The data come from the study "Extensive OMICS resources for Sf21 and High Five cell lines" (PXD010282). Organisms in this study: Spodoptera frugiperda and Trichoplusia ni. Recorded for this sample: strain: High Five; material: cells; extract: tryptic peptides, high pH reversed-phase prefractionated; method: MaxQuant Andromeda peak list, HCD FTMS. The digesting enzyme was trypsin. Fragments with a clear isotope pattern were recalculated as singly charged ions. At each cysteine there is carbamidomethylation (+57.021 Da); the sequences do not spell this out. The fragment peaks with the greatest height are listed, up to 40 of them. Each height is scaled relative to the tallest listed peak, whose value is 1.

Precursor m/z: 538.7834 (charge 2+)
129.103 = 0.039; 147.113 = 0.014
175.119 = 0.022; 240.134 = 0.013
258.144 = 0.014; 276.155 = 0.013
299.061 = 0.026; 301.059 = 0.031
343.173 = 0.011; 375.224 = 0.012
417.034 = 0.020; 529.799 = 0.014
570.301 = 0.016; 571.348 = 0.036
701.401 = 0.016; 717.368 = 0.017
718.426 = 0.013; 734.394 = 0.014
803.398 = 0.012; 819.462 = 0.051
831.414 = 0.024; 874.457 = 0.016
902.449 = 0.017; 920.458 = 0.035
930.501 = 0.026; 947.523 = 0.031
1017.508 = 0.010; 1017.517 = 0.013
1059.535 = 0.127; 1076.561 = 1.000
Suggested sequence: RGENIFNAR (good, 90%)
Calculated monoisotopic mass: 1075.5523 Da
Precursor mass error: -0.0 ppm
Bonds covered: 6 of 8
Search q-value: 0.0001
Peak identities:
175.12: y1
343.17: b3
570.30: b5
717.37: b6
734.39: y6
831.41: b7
874.46: a8
902.45: b8
920.46: y8
1076.56: parent